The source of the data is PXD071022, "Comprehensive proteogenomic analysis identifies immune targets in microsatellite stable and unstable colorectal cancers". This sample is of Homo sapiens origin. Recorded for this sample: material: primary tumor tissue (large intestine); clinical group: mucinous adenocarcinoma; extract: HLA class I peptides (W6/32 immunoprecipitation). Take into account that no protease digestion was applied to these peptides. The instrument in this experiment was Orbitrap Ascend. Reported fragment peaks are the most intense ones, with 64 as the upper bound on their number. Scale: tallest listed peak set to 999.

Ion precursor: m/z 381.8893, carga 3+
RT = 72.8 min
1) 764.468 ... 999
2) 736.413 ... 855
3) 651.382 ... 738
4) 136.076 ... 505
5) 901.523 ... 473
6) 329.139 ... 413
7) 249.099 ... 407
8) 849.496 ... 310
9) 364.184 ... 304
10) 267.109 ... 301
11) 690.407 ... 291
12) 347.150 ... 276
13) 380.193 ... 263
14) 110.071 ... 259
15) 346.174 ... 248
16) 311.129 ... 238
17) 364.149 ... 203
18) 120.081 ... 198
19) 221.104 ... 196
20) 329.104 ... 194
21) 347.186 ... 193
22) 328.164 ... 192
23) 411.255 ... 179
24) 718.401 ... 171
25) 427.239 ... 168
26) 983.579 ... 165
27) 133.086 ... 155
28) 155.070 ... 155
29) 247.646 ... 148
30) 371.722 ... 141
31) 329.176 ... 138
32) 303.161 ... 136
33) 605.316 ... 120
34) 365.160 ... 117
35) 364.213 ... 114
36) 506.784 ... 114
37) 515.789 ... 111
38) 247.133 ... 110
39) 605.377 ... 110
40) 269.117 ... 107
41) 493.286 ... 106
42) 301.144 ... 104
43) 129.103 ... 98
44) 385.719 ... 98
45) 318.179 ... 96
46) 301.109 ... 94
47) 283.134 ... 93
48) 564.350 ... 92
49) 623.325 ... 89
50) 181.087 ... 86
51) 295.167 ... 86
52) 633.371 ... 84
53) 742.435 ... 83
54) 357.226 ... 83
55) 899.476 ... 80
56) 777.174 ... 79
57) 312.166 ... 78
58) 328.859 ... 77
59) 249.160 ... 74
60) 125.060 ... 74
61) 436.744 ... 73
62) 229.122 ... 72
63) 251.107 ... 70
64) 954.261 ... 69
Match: IEHLSRLYI
Certainty: 0.99
Not ruled out: none in contention
Monoisotopic mass: 1142.6448 Da
Error: +1.1 ppm
Explained intensity: 47%
Protein match: Structural maintenance of chromosomes protein 2 (SMC2, O95347)
Protein's organism: Homo sapiens
Precursor neutral mass: 1142.646 Da
Labelled peaks:
- imm H, 110.071
- imm Y, 136.076
- int(EH-H2O), 249.099
- int(EH), 267.109
- y2, 295.167
- int(LSR), 357.226
- b3, 380.193
- b4, 493.286
- b8++, 506.784
- y8++, 515.789
- y4, 564.350
- y5-H2O, 633.371
- y5, 651.382
- b6-H2O, 718.401
- b6, 736.413
- y6, 764.468
- b7, 849.496
- y7, 901.523